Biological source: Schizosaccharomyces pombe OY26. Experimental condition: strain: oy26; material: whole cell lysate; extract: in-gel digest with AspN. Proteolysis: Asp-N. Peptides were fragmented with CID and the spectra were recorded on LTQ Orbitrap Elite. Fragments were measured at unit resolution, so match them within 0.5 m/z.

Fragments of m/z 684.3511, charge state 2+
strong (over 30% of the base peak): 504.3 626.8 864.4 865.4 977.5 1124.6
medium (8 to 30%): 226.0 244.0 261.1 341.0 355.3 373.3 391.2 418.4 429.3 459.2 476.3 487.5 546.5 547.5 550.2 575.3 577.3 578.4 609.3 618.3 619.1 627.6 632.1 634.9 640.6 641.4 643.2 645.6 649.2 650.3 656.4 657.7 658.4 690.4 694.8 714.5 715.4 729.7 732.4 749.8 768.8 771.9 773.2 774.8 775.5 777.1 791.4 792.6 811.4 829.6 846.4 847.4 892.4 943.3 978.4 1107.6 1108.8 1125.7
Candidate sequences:
* DKFLWTTSQKN (prob. 0.99)
Precursor mass error: -0.3 ppm; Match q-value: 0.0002; Protein: La protein homolog (sla1, P87058); Organism: Schizosaccharomyces pombe; Residues whose order the peaks leave open: S8-Q9, K10-N11
Identified fragments: 261.1 -> y2, 476.3 -> y4, 577.3 -> y5, 864.4 -> y7, 977.5 -> y8, 1124.6 -> y9, 626.8 -> y10^2, 391.2 -> b3, 504.3 -> b4, 690.4 -> b5, 791.4 -> b6, 892.4 -> b7, 1107.6 -> b9, 459.2 -> y4-NH3, 846.4 -> y7-H2O, 847.4 -> y7-NH3, 373.3 -> b3-H2O, 578.4 -> y5 iso1, 792.6 -> b6 iso1, 865.4 -> y7 iso1, 978.4 -> y8 iso1, 1125.7 -> y9 iso1